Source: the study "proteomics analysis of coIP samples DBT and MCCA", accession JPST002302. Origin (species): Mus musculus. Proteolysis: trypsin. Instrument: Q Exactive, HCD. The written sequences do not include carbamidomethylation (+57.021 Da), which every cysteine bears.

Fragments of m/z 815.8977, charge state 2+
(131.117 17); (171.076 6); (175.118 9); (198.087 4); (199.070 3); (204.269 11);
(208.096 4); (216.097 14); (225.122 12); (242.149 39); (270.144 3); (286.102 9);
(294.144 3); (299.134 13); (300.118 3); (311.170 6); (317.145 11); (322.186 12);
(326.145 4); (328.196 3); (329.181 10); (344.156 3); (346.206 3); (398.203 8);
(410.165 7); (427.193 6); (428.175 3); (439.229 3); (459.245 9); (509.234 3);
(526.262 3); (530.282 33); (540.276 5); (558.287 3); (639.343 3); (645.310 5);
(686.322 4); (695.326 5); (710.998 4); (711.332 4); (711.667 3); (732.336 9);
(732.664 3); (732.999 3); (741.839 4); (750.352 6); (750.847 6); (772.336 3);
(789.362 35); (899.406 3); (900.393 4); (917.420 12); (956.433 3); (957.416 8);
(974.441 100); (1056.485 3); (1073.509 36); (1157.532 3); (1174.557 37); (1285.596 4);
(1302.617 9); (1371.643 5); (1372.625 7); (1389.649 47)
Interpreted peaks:
175.118  y1
322.186  y2
459.245  y3
530.282  y4
645.310  y5
732.336  y6
789.362  y7
917.420  y8
974.441  y9
1073.509  y10
1174.557  y11
1302.617  y12
1389.649  y13
695.326  y13^2+
242.149  b2
329.181  b3
558.287  b5
772.336  y7-17
899.406  y8-18
900.393  y8-17
956.433  y9-18
957.416  y9-17
1056.485  y10-17
1157.532  y11-17
1285.596  y12-17
1371.643  y13-18
1372.625  y13-17
686.322  y13-18^2+
750.352  y14-18^2+
750.847  y14-17^2+
225.122  b2-17
311.170  b3-18
439.229  b4-18
540.276  b5-18
639.343  b6-18
198.087  internal QS-18
216.097  internal QS
299.134  internal SQT-18
317.145  internal SQT
326.145  internal QSQ-18
344.156  internal QSQ
Putative peptide: IQSQTVGQGSDAHFR (prob. 99%)
Modified residues: none
Elemental formula: C68H107N23O24
Calculated mass: 1629.7859 Da
Explained intensity: 83%
Bond coverage: 13 of 14
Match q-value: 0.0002
Protein: Titin (Ttn, A2ASS6)
Measured neutral mass: 1629.781 Da
Stretches of unproven order: I1-Q2